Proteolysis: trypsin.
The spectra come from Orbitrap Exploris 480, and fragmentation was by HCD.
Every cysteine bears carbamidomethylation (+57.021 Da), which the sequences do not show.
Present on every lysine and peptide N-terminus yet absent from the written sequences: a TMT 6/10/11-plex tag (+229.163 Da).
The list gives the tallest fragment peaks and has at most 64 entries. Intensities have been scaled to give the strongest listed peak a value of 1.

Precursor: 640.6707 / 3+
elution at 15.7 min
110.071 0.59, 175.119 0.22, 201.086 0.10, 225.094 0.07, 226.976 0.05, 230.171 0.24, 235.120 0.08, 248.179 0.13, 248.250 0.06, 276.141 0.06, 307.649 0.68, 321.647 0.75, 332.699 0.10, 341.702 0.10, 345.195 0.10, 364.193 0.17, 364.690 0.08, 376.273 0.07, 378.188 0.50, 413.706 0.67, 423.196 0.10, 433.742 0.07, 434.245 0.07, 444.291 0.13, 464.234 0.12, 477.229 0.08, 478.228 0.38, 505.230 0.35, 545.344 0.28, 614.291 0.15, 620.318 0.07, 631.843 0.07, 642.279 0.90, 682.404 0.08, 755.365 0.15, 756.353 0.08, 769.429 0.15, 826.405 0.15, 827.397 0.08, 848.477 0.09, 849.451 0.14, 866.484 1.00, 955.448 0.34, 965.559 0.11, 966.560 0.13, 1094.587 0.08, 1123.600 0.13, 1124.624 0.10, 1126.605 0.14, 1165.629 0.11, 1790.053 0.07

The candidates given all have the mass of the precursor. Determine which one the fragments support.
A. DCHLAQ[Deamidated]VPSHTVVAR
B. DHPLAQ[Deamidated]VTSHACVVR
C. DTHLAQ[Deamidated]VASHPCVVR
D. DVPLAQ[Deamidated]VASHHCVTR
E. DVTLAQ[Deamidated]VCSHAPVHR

Choice A, DCHLAQ[Deamidated]VPSHTVVAR. The matched b and y ions number 21 for A, 2 for B, 2 for C, 2 for D and 2 for E.

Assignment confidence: 99%
Fragment assignments: 175.12 y1 | 444.29 y4 | 545.34 y5 | 682.40 y6 | 341.70 y6++ | 769.43 y7 | 866.48 y8 | 433.74 y8++ | 965.56 y9 | 1094.59 y10 | 1165.63 y11 | 345.20 b1 | 505.23 b2 | 642.28 b3 | 321.65 b3++ | 755.37 b4 | 378.19 b4++ | 826.41 b5 | 413.71 b5++ | 955.45 b6 | 478.23 b6++ | 332.70 y6-H2O++ | 848.48 y8-H2O | 849.45 y8-NH3 | 477.23 a2 | 614.29 a3 | 201.09 int AQ[Deamidated] | 423.20 int PSHT | 110.07 Imm-H | 230.17 cleaved tag | 434.25 y8++ isotope | 966.56 y9 isotope